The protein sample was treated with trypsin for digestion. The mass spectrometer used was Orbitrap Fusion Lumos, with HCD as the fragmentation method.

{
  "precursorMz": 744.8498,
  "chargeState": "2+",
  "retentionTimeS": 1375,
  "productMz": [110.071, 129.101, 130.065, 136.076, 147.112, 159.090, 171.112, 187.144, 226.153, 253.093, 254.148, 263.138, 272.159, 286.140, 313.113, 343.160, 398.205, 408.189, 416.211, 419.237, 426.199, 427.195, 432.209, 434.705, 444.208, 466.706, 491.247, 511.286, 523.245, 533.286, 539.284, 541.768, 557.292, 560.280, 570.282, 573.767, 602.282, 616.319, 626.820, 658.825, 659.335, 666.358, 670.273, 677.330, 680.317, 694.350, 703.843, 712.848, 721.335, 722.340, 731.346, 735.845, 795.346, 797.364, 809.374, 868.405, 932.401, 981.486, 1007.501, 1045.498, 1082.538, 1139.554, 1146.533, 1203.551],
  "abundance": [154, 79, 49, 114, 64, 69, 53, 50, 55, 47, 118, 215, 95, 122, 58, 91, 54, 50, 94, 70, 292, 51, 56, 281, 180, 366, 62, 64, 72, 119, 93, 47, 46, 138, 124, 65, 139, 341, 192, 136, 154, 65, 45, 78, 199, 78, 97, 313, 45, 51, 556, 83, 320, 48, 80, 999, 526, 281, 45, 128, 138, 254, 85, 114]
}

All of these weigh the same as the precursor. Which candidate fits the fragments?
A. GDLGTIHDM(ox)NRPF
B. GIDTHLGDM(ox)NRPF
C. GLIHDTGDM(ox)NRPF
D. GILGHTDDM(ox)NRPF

A, i.e. GDLGTIHDM(ox)NRPF. Tally of matched b and y ions: 20 for A, 11 for B, 8 for C and 8 for D.

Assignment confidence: 0.99
Ions assigned: 868.405 y7-64, 731.346 y6-64, 932.401 y7, 466.706 y7^2, 616.319 y5-64, 795.346 y6, 712.848 parent-64^2, 426.199 b5-18, 981.486 y8-64, 434.705 y7-64^2, 1139.554 y10-64, 263.138 y2, 680.317 y5, 626.820 y11-64^2, 444.208 b5, 110.071 imm(H), 602.282 y10^2, 1082.538 y9-64, 658.825 y11^2, 1045.498 y8, 570.282 y10-64^2, 286.140 b3, 533.286 y4, 254.148 int. LGT-18, 1203.551 y10, 272.159 int. LGT, 416.211 a5, 539.284 b6-18, 343.160 b4, 1146.533 y9, 735.845 parent-18^2, 809.374 b8, 694.350 b7, 523.245 y8^2, 419.237 y3, 573.767 y9^2, 666.358 a7, 491.247 y8-64^2, 171.112 int. LG, 253.093 int. HD, 541.768 y9-64^2, 557.292 b6